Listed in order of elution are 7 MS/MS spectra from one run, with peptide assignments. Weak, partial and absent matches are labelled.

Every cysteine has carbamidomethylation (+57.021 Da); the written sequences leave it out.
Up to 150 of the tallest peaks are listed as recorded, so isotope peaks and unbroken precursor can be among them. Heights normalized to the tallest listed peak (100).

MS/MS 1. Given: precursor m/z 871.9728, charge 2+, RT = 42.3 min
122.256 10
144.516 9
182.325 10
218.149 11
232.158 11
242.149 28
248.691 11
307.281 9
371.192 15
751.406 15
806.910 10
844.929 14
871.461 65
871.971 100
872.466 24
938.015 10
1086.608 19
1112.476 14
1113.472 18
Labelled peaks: 218.149 [y2 +AK]; 1086.608 [y10]; 242.149 [b2 +IQ]; 371.192 [b3 +E]
Peptide: IQEVGEPSKEEKAVAK isolated at M+1
Estimated confidence: likely
Observed mass: 1741.931 Da (M+1 peak)

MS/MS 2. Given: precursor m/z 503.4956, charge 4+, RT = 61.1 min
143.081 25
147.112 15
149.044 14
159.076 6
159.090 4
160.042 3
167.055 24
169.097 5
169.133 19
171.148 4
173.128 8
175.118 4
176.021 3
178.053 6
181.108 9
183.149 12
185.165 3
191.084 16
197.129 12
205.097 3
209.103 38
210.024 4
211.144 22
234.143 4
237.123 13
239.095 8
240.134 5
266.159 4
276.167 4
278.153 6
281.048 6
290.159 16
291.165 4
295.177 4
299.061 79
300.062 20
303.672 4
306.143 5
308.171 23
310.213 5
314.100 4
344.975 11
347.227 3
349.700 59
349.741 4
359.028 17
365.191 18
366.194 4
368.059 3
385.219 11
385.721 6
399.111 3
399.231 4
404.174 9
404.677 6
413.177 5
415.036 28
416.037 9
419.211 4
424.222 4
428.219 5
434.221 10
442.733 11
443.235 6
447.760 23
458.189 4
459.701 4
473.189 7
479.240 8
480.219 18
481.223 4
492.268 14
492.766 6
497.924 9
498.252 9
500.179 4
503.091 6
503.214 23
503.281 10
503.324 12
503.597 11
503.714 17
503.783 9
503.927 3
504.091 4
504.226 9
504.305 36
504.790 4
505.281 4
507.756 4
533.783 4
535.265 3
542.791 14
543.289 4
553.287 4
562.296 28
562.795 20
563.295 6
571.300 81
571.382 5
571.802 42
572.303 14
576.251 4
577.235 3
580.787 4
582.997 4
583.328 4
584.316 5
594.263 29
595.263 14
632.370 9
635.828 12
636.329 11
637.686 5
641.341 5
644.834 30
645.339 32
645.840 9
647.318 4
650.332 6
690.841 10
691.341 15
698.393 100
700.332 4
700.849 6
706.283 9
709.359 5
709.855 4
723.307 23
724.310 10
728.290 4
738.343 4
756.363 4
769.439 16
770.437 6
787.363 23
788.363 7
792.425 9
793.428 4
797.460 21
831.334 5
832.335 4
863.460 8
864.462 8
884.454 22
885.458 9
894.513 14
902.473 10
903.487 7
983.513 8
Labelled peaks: 147.112 [y1 +K]; 234.143 [y2 +S]; 347.227 [y3 +L]; 632.370 [y5 +ER]; 769.439 [y6 +H]; 385.219 [y6^2]; 884.454 [y7 +D]; 442.733 [y7^2]; 983.513 [y8 +V]; 492.268 [y8^2]; 542.791 [y9^2 +T]; 571.300 [y10^2 +G]; 644.834 [y11^2 +F]; 709.359 [y12^2 +E]; 209.103 [b2 +HA]; 308.171 [b3 +V]; 365.191 [b4 +G]; 480.219 [b5 +N[+0.9840]]; 594.263 [b6 +N]; 723.307 [b7 +E]; 434.221 [y7-NH3^2]; 533.783 [y9-H2O^2]; 562.296 [y10-H2O^2]; 635.828 [y11-H2O^2]; 700.849 [y12-NH3^2]; 290.159 [b3-H2O]; 576.251 [b6-H2O]; 577.235 [b6-NH3]; 706.283 [b7-NH3]; 181.108 [a2]; 306.143 [int. FGT]; 399.231 [int. ERL]; 291.165 [b3-H2O iso1]; 366.194 [b4 iso1]; 385.721 [y6^2 iso1]; 443.235 [y7^2 iso1]; 481.223 [b5 iso1]; 492.766 [y8^2 iso1]; 543.289 [y9^2 iso1]; 562.795 [y10-H2O^2 iso1]; 563.295 [y10-H2O^2 iso2]; 571.802 [y10^2 iso1]; 572.303 [y10^2 iso2]; 595.263 [b6 iso1]; 636.329 [y11-H2O^2 iso1]; 645.339 [y11^2 iso1]; 645.840 [y11^2 iso2]; 709.855 [y12^2 iso1]; 724.310 [b7 iso1]; 770.437 [y6 iso1]; 885.458 [y7 iso1]
Peptide: HAVGN[+0.9840]NEFGTVDHERLSK
Estimated confidence: likely
Alternatives: HAVGNN[+0.9840]EFGTVDHERLSK (unlikely)
These differ only in where the modification sits.
From protein: [Pyruvate dehydrogenase [acetyl-transferring]]-phosphatase 1, mitochondrial (PDP1, Q9P0J1) | Observed mass: 2009.953 Da

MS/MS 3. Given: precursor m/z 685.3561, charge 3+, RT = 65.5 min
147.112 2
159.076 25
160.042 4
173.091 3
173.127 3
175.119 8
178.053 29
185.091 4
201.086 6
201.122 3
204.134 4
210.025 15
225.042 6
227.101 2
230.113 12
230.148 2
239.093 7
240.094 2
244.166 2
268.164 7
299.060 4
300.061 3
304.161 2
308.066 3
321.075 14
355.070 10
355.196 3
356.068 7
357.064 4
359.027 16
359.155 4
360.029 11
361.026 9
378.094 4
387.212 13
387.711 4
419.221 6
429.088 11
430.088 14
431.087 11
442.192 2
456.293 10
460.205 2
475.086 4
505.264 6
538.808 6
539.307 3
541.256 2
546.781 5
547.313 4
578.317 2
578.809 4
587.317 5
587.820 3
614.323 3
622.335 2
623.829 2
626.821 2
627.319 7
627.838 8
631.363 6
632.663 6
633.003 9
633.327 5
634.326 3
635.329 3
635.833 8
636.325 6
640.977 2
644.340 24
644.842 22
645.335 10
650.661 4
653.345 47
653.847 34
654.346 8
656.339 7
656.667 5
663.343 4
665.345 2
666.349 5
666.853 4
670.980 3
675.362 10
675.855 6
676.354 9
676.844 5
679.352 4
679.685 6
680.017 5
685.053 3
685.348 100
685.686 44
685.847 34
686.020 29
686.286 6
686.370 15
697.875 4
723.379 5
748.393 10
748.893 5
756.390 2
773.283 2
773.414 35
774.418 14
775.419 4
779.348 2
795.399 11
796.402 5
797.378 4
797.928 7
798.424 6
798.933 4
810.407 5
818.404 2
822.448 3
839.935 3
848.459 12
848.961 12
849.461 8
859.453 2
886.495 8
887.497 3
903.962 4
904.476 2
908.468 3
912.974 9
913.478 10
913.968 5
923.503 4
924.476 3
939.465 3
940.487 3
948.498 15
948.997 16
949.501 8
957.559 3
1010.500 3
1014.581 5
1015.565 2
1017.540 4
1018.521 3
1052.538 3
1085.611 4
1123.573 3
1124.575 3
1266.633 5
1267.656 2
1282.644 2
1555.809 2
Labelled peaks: none
Peptide: none found
Observed mass: 2053.046 Da

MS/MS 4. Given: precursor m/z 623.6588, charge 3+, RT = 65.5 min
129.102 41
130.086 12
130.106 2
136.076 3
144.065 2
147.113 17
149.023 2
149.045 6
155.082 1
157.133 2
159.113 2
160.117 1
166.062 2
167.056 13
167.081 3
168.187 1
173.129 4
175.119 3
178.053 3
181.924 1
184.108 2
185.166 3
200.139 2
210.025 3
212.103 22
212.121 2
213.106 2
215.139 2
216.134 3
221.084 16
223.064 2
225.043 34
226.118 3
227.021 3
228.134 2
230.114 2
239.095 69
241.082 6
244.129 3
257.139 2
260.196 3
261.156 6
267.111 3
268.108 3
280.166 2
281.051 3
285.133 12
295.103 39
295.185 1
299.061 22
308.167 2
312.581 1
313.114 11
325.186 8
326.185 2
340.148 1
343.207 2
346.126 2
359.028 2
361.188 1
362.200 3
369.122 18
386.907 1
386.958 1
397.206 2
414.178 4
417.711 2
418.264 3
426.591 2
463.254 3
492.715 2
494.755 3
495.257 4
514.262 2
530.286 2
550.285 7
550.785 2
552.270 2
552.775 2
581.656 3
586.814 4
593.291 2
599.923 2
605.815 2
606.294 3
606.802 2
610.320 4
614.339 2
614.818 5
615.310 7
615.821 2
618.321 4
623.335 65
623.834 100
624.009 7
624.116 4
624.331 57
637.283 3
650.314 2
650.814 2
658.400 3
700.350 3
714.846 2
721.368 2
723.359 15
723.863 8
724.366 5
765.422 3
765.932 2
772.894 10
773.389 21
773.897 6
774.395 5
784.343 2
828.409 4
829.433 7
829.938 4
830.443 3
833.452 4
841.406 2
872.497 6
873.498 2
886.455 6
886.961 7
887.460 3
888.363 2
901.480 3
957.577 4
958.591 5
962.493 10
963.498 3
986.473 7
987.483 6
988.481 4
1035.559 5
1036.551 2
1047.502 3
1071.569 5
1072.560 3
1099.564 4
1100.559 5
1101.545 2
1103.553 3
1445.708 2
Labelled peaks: 147.113 [y1 +K]; 216.134 [y4^2 +GVQ]; 658.400 [y6 +AR]; 872.497 [y8 +DV]; 1035.559 [y9 +Y]; 586.814 [y10^2 +H]; 1445.708 [y13 +GSE]; 723.359 [y13^2]; 772.894 [y14^2 +V]; 829.433 [y15^2 +I]; 886.455 [y16^2 +N]; 212.103 [b2 +PN]; 325.186 [b3 +I]; 417.711 [b8^2]; 606.294 [b11^2 +YDV]; 129.102 [y1-H2O]; 130.086 [y1-NH3]; 714.846 [y13-NH3^2]; 184.108 [a2]; 136.076 [Y immonium]; 130.106 [y1-H2O iso1]; 213.106 [b2 iso1]; 723.863 [y13^2 iso1]; 724.366 [y13^2 iso2]; 829.938 [y15^2 iso1]; 830.443 [y15^2 iso2]; 873.498 [y8 iso1]; 886.961 [y16^2 iso1]; 887.460 [y16^2 iso2]
Peptide: PNIVGSEHYDVARGVQK
Estimated confidence: confident
Modified residues: none | Calculated monoisotopic mass: 1867.9541 Da | From protein: ATP synthase F(1) complex subunit beta, mitochondrial (ATP5F1B, P06576) | Observed mass: 1867.955 Da | Stretches of unproven order: G5-E7, D10-V11, A12-R13, G14-Q16

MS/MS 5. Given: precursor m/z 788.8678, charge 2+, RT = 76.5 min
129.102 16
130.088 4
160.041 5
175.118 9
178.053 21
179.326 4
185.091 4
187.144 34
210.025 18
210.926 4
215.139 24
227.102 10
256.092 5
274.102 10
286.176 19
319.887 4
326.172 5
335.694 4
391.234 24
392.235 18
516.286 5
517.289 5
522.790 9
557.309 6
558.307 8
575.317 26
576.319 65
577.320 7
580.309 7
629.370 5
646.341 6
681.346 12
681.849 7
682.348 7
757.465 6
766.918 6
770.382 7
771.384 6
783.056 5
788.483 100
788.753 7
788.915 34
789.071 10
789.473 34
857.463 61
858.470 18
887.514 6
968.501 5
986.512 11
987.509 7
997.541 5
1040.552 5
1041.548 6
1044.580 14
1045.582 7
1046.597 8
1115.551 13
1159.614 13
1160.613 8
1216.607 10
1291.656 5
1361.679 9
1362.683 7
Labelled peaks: 175.118 [y1 +R]; 516.286 [y4 +NVQ]; 629.370 [y5 +L]; 857.463 [y7 +PM]; 986.512 [y8 +E]; 1115.551 [y9 +E]; 274.102 [b3 +GDT]; 968.501 [y8-H2O]; 256.092 [b3-H2O]; 858.470 [y7 iso1]; 987.509 [y8 iso1]
Peptide: GDTSTEEPMLNVQR
Estimated confidence: confident
Modified residues: none | Calculated monoisotopic mass: 1575.7199 Da | From protein: Small ribosomal subunit protein mS34 (MRPS34, P82930) | Observed mass: 1575.721 Da | Stretches of unproven order: G1-T3, S4-T5, P8-M9, N11-Q13

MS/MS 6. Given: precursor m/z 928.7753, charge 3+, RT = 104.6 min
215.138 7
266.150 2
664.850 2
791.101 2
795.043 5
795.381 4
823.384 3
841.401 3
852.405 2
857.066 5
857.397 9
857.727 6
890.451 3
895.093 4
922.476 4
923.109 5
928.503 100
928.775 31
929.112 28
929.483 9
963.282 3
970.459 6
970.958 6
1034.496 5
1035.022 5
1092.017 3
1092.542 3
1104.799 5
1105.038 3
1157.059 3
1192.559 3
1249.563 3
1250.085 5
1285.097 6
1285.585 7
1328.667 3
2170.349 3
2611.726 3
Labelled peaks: 890.451 [y15^2]; 970.459 [y16^2 +C]; 1034.496 [y17^2 +K]; 1092.017 [y18^2 +D]; 1249.563 [y21^2 +DAE]; 1285.097 [y22^2 +A]; 857.066 [y22^3]; 215.138 [b2 +TL]; 857.397 [y22^3 iso1]; 857.727 [y22^3 iso2]; 970.958 [y16^2 iso1]
Peptide: TLADAEDKCVIEGNNCTFVRDLSR isolated at M+1
Estimated confidence: probable
Modified residues: only the fixed ones | Calculated monoisotopic mass: 2782.3014 Da | From protein: Poly(A) RNA polymerase, mitochondrial (MTPAP, Q9NVV4) | Observed mass: 2783.304 Da (M+1 peak) | Stretches of unproven order: T1-L2, D4-E6, V10-R24

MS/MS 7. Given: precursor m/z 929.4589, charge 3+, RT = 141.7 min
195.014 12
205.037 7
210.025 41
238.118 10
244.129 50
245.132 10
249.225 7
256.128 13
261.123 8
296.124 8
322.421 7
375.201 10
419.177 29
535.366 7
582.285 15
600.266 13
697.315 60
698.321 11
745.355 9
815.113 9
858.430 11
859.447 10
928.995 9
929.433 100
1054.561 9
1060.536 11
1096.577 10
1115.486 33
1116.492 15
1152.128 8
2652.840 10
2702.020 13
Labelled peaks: 419.177 [y4]; 1115.486 [y11]; 745.355 [b7]; 858.430 [b8 +L]; 1054.561 [b10 +PV]; 256.128 [b3-H2O]; 582.285 [int. PPSTAQ]; 600.266 [int. PSTAQD]; 1116.492 [y11 iso1]
Peptide: VSSWGDLLPVLTPSAFPPSTAQDPSES isolated at M+1
Estimated confidence: possible
Observed mass: 2785.355 Da (M+1 peak)

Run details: Species in the dataset: Homo sapiens and Mus musculus. Protease used: trypsin. What were the spectra measured on? Q Exactive.